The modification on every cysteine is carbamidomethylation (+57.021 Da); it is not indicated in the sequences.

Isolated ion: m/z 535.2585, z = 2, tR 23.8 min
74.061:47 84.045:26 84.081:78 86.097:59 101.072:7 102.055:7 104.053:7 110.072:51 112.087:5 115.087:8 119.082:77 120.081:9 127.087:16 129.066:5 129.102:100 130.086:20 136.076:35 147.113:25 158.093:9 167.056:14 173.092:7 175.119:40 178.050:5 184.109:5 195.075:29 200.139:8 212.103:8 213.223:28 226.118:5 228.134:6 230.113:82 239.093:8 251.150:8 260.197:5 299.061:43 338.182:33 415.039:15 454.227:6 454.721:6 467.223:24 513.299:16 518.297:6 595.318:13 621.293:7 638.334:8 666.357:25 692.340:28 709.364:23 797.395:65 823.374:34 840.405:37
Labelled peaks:
175.119  y1
338.182  y2
467.223  y3
638.334  y4
709.364  y5
840.405  y6
230.113  b2
158.093  y1-17
621.293  y4-17
692.340  y5-17
823.374  y6-17
212.103  b2-18
74.061  a1
84.045  imm E-18
101.072  imm Q
102.055  imm E
104.053  imm M
112.087  imm R-17
136.076  imm Y
Matches:
1. TQMAK(carb)EYR, probability 0.80
2. other, probability 0.20
Neutral mass: 1068.502 Da

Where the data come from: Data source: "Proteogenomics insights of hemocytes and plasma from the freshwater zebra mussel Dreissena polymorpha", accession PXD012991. Source species: Dreissena polymorpha. Digestion protease: trypsin. Spectra were acquired on Q Exactive.